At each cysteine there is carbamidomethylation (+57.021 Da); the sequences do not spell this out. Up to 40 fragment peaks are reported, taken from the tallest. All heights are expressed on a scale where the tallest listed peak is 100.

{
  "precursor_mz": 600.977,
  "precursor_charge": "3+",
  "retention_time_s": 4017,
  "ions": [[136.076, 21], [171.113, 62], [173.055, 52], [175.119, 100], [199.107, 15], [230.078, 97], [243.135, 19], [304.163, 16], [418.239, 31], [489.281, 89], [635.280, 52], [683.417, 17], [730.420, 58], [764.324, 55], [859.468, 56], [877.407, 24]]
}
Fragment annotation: 175.119 -> y1, 304.163 -> y2, 635.280 -> y5, 764.324 -> y6, 877.407 -> y7, 199.107 -> b2, 171.113 -> a2, 243.135 -> int. LE
Top candidate: TPPKTQSALLEAMEER (prob. 90%)
PTMs: none; Calculated monoisotopic mass: 1799.9087 Da; Explained intensity: 45%; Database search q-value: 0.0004

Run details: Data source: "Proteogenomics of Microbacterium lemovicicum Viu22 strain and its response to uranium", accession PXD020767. Sample: Microbacterium sp. LEw-1055. Sample details: strain: Viu22. Digested with trypsin. Recorded on Q Exactive HF.